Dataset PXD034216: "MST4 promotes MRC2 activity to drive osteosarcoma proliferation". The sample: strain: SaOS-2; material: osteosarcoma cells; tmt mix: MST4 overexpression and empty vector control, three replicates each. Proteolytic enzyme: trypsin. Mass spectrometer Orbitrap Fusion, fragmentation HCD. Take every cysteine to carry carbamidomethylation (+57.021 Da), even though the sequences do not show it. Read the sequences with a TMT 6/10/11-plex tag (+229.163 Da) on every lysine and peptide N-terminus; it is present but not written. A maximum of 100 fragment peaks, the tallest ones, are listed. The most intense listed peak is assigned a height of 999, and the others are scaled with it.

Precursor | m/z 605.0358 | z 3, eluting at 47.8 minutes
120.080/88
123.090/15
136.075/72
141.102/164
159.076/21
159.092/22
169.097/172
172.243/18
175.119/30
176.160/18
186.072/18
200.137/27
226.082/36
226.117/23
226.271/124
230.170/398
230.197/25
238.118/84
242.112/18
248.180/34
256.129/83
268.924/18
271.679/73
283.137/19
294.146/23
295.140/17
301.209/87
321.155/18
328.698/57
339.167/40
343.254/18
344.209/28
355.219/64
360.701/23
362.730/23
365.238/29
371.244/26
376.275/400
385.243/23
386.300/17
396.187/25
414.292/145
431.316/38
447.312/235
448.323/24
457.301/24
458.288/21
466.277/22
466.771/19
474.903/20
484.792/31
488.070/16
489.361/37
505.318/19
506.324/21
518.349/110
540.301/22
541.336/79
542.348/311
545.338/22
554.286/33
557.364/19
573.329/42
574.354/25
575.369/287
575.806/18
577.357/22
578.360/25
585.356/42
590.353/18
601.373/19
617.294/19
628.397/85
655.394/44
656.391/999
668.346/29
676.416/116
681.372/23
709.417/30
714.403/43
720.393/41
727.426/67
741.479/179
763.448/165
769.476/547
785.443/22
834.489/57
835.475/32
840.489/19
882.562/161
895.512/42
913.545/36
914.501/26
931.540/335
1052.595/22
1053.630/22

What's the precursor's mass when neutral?
It comes to 1812.086 Da, via (m/z − 1.00728) × 3.

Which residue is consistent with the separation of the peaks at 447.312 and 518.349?
Delta = 71.037; match: alanine (A) (residue mass 71.037).

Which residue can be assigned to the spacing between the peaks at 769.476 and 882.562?
For a gap of 113.086, the match is leucine or isoleucine (L/I), with residue mass 113.084.

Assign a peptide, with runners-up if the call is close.
ALQNIIPASTGAAK
Match probability: 0.99
Also possible: n/a

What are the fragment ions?
int. PA-CO 141.102
int. AS 159.076
int. PA 169.097
tag ion 230.170
int. PAS-H2O 238.118
int. PAS 256.129
b1 301.209
y1 376.275
a2 386.300
b2 414.292
y2 447.312
y8²⁺ 466.277
y3 518.349
b3 542.348
y4-H2O 557.364
y4 575.369
a4 628.397
b4 656.391
y5 676.416
a5 741.479
y6 763.448
b5 769.476
y7 834.489
b6 882.562
y8-NH3 914.501
y8 931.540